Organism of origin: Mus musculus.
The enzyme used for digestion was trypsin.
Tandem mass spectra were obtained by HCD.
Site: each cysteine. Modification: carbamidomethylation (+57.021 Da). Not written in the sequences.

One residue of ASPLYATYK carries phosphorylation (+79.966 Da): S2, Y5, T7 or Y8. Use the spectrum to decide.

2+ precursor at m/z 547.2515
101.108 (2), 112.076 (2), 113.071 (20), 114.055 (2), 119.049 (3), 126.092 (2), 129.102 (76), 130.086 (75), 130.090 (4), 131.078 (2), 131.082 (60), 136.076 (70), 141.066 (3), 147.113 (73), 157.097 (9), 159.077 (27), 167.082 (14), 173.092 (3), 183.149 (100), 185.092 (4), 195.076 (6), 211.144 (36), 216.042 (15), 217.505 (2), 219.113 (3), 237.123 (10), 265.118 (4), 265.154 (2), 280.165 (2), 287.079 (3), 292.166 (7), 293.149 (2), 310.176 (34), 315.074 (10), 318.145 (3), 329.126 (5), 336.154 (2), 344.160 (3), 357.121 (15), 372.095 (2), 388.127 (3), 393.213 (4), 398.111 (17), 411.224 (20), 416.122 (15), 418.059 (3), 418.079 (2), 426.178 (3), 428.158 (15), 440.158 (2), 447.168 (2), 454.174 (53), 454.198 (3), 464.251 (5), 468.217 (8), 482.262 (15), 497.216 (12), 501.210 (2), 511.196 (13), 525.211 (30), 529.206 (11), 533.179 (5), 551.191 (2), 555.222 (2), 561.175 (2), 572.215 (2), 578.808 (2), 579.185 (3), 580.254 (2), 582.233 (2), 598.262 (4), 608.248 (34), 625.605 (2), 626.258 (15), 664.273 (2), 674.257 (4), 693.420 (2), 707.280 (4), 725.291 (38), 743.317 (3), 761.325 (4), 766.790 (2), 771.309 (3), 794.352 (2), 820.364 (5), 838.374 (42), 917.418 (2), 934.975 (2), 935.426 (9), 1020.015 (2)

ASPLY(+79.97)ATYK, modified at Y5. y3 at 411.224 and y4 at 482.262 will fit Y5 but will not fit T7. Ion(s) b2 at 159.077, y5 at 725.291 and y6 at 838.374: match for Y5, no match for S2. Y5 fits y2 at 310.176, y3 at 411.224 and y4 at 482.262; the alternative, Y8, fails to.

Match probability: 0.99
Explained peaks:
101.108 → Imm-K
129.102 → y1-18
130.086 → y1-17
131.082 → a2
136.076 → Imm-Y
141.066 → b2-18
147.113 → y1
157.097 → int(SP-28)
159.077 → b2
167.082 → int(SP-18)
173.092 → int(AT)
183.149 → int(PL-28)
185.092 → int(SP)
211.144 → int(PL)
216.042 → Imm-Y(ph)
237.123 → int(TY-28)
265.118 → int(TY)
287.079 → int(Y(+79.97)A-28)
292.166 → y2-18
293.149 → y2-17
310.176 → y2
315.074 → int(Y(+79.97)A)
318.145 → int(ATY-18)
329.126 → int(LY(+79.97)-28)
336.154 → int(ATY)
357.121 → int(LY(+79.97))
393.213 → y3-18
398.111 → int(Y(+79.97)AT-18)
411.224 → y3
416.122 → int(Y(+79.97)AT)
428.158 → int(LY(+79.97)A)
454.174 → int(PLY(+79.97))
464.251 → y4-18
468.217 → y7^2
482.262 → y4
525.211 → int(PLY(+79.97)A)
529.206 → int(LY(+79.97)AT)
579.185 → int(Y(+79.97)ATY)
626.258 → int(PLY(+79.97)AT)
707.280 → y5-18
725.291 → y5
820.364 → y6-18
838.374 → y6
917.418 → y7-18
935.426 → y7